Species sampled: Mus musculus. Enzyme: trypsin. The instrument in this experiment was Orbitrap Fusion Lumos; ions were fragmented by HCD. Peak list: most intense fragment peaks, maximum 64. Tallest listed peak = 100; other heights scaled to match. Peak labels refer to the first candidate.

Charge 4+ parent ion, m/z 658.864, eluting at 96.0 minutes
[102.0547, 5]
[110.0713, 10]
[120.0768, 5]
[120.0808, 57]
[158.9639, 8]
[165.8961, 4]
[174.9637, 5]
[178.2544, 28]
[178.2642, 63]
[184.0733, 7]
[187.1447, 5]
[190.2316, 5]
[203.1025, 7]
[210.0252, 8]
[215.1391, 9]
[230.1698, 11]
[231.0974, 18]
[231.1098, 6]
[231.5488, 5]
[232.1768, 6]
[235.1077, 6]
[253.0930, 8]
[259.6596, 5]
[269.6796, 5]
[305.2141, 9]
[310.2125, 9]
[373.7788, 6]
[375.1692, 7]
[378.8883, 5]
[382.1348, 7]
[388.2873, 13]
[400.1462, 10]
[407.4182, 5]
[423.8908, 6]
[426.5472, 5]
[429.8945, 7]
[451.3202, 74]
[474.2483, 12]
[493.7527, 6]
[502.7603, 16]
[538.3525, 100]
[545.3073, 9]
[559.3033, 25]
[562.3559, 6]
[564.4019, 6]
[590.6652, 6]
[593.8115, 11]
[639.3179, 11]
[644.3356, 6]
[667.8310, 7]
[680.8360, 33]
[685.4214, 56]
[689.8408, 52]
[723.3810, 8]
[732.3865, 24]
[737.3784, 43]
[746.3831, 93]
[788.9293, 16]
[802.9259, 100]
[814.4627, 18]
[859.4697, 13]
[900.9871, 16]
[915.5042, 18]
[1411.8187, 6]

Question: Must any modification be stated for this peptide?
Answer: The answer is yes: a TMTpro tag on K4, carbamidomethylation on C8 and a TMTpro tag on K17.

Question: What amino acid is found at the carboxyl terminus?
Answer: It is lysine (K).

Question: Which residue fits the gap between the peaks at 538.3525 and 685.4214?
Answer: The separation is 147.0689, consistent with phenylalanine (F) at residue mass 147.0684.

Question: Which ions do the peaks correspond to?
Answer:
451.3202 → y_1
538.3525 → y_2
269.6796 → y_2^2+
685.4214 → y_3
814.4627 → y_4
915.5042 → y_5
900.9871 → y_13^2+
253.0930 → b_2
474.2483 → b_5^2+
502.7603 → b_6^2+
559.3033 → b_7^2+
639.3179 → b_8^2+
426.5472 → b_8^3+
689.8408 → b_9^2+
746.3831 → b_10^2+
802.9259 → b_11^2+
859.4697 → b_12^2+
493.7527 → b_6-H2O^2+
680.8360 → b_9-H2O^2+
737.3784 → b_10-H2O^2+
187.1447 → TL-CO internal
203.1025 → TE-CO internal
215.1391 → TL internal
231.0974 → TE internal
235.1077 → FS internal
375.1692 → IC(cam)T internal
102.0547 → imm(E)
110.0713 → imm(H)
120.0808 → imm(F)
305.2141 → intact tag

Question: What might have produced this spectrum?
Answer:
#1 HDFK(tmtpro)DGIC(cam)TLLITEFSK(tmtpro): firm

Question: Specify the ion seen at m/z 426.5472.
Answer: The peak at m/z 426.5472 belongs to b_8^3+, i.e. the first 8 residues (HDFKDGIC), charge 3+.

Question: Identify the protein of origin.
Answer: Myomesin-1 (Myom1, Q62234), residues 1386 to 1402.

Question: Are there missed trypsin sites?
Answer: 1, on the C-terminal side of K4.

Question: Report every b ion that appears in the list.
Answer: b2, b5, b6, b7, b8, b9, b10, b11 and b12.